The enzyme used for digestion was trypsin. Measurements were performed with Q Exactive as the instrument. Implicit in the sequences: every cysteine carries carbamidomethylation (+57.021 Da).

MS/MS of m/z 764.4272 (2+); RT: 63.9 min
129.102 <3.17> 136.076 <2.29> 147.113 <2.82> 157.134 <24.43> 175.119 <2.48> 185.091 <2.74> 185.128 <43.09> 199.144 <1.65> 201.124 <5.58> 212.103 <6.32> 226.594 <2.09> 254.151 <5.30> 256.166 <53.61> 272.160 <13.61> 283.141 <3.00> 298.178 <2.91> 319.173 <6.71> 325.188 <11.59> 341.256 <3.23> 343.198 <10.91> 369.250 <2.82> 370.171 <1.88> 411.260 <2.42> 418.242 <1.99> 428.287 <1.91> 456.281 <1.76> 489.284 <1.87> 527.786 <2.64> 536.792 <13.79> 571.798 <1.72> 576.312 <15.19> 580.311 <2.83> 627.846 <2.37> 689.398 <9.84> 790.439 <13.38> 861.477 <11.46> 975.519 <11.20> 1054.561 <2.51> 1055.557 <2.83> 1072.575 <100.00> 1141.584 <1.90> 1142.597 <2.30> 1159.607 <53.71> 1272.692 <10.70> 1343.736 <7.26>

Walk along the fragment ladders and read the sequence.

Precursor record: m/z 764.4272 | charge 2+ | neutral mass 1526.840 Da.

y ions in order from the C-terminus, measured from water plus a proton (19.018):
y1 175.119: +156.101 = R
y3 319.173: +144.054 = maybe G + S; order not shown
y4 418.242: +99.069 = V
y5 489.284: +71.042 = A
y6 576.312: +87.028 = S
y7 689.398: +113.086 = L/I
y8 790.439: +101.041 = T
y9 861.477: +71.038 = A
y10 975.519: +114.042 = N
y11 1072.575: +97.056 = P
y12 1159.607: +87.032 = S
y13 1272.692: +113.085 = L/I
y14 1343.736: +71.044 = A
MH+ exceeds the last y ion by 184.11, corresponding to maybe A + L/I; order not shown

Here is the b series, read from the N-terminus and starting from a proton (1.007):
b2 185.128: +184.121 = maybe A + L/I; order not shown
b3 256.166: +71.038 = A
b4 369.250: +113.084 = L/I
b5 456.281: +87.031 = S

Together the steps give [184.121]ALSPNATLSAV[144.054]R, with each open stretch written as its mass. L stands for leucine or isoleucine, which have the same mass.

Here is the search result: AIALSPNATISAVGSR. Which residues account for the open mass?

Gap 184.121 -> AI (184.121)
Gap 144.054 -> GS (144.053)
Its calculated mass is 1526.842 Da, and the precursor gives 1526.840.

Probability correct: 99%
Interpreted peaks: y_11 at 1072.575, y_12 at 1159.607, b_3 at 256.166, b_2 at 185.128, a_2 at 157.134, y_6 at 576.312, y_11++ at 536.792, int(ALS) at 272.160, y_8 at 790.439, y_9 at 861.477, y_10 at 975.519, y_13 at 1272.692, y_7 at 689.398, y_14 at 1343.736, y_3 at 319.173, int(PN) at 212.103, int(LS) at 201.124, int(ALS-H2O) at 254.151, a_4 at 341.256, int(PNA) at 283.141, int(LSP) at 298.178, y_12++ at 580.311, y_11-NH3 at 1055.557, b_4 at 369.250, int(SP) at 185.091, y_11-H2O++ at 527.786, y_11-H2O at 1054.561, y_1 at 175.119, y_13-H2O++ at 627.846, y_4 at 418.242, a_5 at 428.287, int(SPNA) at 370.171, y_5 at 489.284, b_5 at 456.281, y_12-NH3++ at 571.798